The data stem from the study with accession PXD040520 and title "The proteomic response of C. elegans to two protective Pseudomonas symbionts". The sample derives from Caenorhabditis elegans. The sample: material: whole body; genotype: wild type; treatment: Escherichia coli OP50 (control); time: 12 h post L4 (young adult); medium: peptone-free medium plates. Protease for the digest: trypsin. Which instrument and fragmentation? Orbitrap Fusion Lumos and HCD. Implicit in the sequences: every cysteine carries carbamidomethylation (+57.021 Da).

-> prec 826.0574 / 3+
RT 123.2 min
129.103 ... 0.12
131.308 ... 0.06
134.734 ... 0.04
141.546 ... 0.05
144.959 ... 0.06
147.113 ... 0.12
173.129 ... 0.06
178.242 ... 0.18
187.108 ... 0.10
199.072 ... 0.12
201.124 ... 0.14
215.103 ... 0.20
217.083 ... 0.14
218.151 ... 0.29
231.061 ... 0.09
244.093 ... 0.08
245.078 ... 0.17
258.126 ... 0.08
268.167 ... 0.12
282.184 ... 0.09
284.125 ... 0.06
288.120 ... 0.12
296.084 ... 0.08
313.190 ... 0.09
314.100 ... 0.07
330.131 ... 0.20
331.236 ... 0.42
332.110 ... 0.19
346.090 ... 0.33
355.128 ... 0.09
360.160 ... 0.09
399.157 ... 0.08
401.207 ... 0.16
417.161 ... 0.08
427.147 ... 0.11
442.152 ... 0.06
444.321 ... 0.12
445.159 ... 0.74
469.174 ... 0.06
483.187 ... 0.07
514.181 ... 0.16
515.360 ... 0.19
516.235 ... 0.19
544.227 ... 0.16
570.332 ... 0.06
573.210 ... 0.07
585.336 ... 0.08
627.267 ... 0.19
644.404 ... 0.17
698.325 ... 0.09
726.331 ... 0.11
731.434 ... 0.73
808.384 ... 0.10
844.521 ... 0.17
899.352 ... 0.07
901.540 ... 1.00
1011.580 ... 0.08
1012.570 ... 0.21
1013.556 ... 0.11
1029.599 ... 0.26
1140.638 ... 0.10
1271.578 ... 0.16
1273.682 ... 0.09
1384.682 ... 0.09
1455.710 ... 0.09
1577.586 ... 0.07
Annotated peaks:
- y1-H2O, 129.103
- y1, 147.113
- a2, 187.108
- int. ES-H2O, 199.072
- y2-NH3, 201.124
- b2, 215.103
- int. ES, 217.083
- y2, 218.151
- int. DD, 231.061
- int. DQ, 244.093
- int. DE, 245.078
- int. SEA, 288.120
- int. DES-H2O, 314.100
- b3, 330.131
- y3, 331.236
- int. DES, 332.110
- int. DDD, 346.090
- int. LSEA, 401.207
- a4, 417.161
- b4-H2O, 427.147
- y4, 444.321
- b4, 445.159
- y5, 515.360
- a5, 516.235
- b5, 544.227
- y11-H2O²⁺, 570.332
- y6, 644.404
- b7-H2O, 726.331
- y7, 731.434
- y8, 844.521
- y9, 901.540
- y10-H2O, 1011.580
- y10-NH3, 1012.570
- y10, 1029.599
- y11-NH3, 1140.638
Proposed sequence: VDDDVSIDESEDQQGLSEAILAK (confidence 99%)
Formula: C102H166N26O45
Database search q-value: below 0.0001
Precursor neutral mass: 2475.150 Da